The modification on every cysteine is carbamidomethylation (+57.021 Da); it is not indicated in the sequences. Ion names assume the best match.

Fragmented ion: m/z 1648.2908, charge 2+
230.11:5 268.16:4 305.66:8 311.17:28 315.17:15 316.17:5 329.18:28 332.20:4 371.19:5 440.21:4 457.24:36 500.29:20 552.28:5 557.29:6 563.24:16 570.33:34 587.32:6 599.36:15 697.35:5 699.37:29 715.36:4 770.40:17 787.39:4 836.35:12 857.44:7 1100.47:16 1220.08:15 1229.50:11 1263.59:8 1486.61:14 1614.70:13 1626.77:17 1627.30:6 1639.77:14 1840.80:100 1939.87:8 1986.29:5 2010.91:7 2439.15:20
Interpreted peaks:
563.24	y(5)
836.35	y(7)
1100.47	y(9)
1229.50	y(10)
1486.61	y(12)
1614.70	y(13)
1840.80	y(15)
1939.87	y(16)
2010.91	y(17)
2439.15	y(21)
1220.08	y(21)^2+
1263.59	y(22)^2+
230.11	b(2)
329.18	b(3)
457.24	b(4)
570.33	b(5)
699.37	b(6)
770.40	b(7)
857.44	b(8)
311.17	b(3)-H2O
440.21	b(4)-NH3
1639.77	precursor-NH3^2+
268.16	AVP internal
315.17	SVQ internal
316.17	PAF internal
332.20	AFL internal
371.19	QLE internal
500.29	PAFLA internal
599.36	PAFLAV internal
Peptide call: [Carbamyl]-VSVQLEASPAFLAVPEKEQETYCICGNGR
Conf.: 90%
Next best: none
Chemical formula: C141H223N39O48S2; Theoretical neutral mass: 3294.5649 Da; Matched intensity: 88%; Bond coverage: 16 of 28

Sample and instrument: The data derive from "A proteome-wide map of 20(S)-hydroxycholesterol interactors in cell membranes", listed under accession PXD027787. The sample analysed here came from Mus musculus. Sample conditions: strain: NIH3T3; material: cell lysate; extract: biotinylated 20(S)-hydroxycholesterol probe pulldown. Digestion protease: trypsin. The technique used to fragment the peptides was HCD.